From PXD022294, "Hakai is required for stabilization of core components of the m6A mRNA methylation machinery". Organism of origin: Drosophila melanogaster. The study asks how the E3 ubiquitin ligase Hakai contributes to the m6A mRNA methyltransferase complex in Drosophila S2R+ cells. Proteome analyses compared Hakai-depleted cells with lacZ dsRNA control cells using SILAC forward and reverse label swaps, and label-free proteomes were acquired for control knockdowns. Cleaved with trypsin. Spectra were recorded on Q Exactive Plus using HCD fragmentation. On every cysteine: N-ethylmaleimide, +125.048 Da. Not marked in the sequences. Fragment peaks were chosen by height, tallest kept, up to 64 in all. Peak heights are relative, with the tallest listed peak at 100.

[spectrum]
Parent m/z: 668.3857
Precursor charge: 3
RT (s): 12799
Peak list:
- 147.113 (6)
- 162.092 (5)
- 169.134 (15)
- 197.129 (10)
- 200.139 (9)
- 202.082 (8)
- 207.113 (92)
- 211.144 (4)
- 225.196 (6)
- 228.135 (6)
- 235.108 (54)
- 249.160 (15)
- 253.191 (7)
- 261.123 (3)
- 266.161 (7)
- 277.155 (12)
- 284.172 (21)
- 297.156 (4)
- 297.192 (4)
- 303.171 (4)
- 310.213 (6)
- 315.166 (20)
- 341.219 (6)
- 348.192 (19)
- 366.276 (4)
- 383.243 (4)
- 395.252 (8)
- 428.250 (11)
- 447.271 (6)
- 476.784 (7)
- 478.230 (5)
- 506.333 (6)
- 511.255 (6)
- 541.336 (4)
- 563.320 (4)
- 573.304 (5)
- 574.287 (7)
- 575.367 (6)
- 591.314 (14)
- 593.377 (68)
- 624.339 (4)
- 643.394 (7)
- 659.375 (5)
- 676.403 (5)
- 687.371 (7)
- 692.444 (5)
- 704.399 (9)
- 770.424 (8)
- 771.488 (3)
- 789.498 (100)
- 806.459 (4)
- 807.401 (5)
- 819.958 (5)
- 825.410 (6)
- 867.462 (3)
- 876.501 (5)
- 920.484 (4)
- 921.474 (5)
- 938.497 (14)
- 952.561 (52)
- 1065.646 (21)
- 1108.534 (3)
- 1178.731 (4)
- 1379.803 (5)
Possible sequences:
#1 SFIYLSNLLYPVPLVHK (0.99)
Precursor mass error: +3.0 ppm
Explained intensity: 85%
Bonds covered: 13 of 16
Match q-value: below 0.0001
Source protein: Kinesin-like protein unc-104 (unc-104, A1ZAJ2)
Residues: 856-872
Measured neutral mass: 2002.135 Da
Order not shown by the fragments: S1-F2, S6-N7, P13-L14
Peak identities:
789.498,y7
207.113,a2
593.377,y5
235.108,b2
952.561,y8
1065.646,y9
284.172,y2
315.166,int(LSN)
348.192,b3
169.134,int(PV-28)
249.160,int(IY-28)
938.497,b8
277.155,int(IY)
428.250,int(LSNL)
197.129,int(PV)
200.139,int(NL-28)
395.252,y7(2+)
202.082,int(SN)
643.394,int(PVPLVH)
266.161,y2-18
476.784,y8(2+)
447.271,int(PLVH)
147.113,y1
228.135,int(NL)
511.255,b4
506.333,int(PVPLV)
310.213,int(VPL)
341.219,int(NLL)
825.410,b7
478.230,int(YLSN)
921.474,b8-17
876.501,y15-17(2+)
1379.803,y12
807.401,b7-18
692.444,y6
383.243,y3
1178.731,y10
211.144,int(PL)
297.156,int(LSN-18)
297.192,y5(2+)
920.484,b8-18
624.339,b5
261.123,int(YP)